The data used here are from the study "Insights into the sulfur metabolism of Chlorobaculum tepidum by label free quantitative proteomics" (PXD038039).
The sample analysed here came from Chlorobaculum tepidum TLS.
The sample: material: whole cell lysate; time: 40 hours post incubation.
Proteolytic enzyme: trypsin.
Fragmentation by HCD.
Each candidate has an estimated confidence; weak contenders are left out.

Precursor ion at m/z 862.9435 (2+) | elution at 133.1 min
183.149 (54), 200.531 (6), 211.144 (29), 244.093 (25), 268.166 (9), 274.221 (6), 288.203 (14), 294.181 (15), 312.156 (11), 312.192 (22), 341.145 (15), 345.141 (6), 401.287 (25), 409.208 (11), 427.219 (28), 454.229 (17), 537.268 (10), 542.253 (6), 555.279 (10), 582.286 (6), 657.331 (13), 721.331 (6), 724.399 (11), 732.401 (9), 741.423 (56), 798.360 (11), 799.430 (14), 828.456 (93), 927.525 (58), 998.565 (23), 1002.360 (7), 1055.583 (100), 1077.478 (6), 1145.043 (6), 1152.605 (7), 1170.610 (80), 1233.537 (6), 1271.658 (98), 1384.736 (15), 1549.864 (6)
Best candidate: AGDPLTDGAVSPQDILR (prob. 0.99)
Modifications: none | Chemical formula: C73H121N21O27 | Calculated mass: 1723.8741 Da | Share of listed intensity explained: 88% | Bonds covered: 11 of 16 | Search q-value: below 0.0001 | Source protein: DNA-directed RNA polymerase subunit beta' (rpoC, Q8KG14) | Precursor neutral mass: 1723.872 Da
Fragment assignments:
m/z 288.203: y2
m/z 401.287: y3
m/z 741.423: y6
m/z 828.456: y7
m/z 927.525: y8
m/z 998.565: y9
m/z 1055.583: y10
m/z 1170.610: y11
m/z 1271.658: y12
m/z 1384.736: y13
m/z 244.093: b3
m/z 341.145: b4
m/z 454.229: b5
m/z 555.279: b6
m/z 798.360: b9
m/z 724.399: y6-NH3
m/z 1152.605: y11-H2O
m/z 732.401: y14-H2O^2
m/z 537.268: b6-H2O
m/z 183.149: internal PL-CO
m/z 211.144: internal PL
m/z 294.181: internal PLT-H2O
m/z 312.192: internal PLT
m/z 345.141: internal TDGA
m/z 427.219: internal DPLT